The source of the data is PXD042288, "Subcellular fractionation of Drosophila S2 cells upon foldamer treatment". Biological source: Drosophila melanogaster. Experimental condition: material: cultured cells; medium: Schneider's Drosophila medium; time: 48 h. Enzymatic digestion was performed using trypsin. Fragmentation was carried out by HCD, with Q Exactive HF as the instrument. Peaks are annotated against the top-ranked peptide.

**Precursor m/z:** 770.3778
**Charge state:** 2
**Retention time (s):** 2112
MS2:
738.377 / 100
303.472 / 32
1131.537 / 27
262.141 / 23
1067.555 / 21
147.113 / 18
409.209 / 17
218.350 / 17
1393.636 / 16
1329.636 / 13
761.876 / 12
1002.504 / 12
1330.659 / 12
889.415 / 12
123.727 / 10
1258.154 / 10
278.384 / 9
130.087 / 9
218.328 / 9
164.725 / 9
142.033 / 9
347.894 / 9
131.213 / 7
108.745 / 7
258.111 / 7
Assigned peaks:
147.113: y1 +K
262.141: y2 +D
409.209: y3 +F
738.377: y6 +SIE
889.415: b8
1002.504: b9 +I
1131.537: b10 +E
1393.636: b12 +FD
130.087: y1-NH3
1067.555: b10-CH4SO
1329.636: b12-CH4SO
761.876: precursor-NH3²⁺
ID: RLQEAGM[+15.9949]SIEFDK
P(correct): 99%
Alternatives: -
Modifications: oxidation on M7 | Calculated mass: 1538.7399 Da | Error: +0.7 ppm | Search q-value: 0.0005 | Observed mass: 1538.741 Da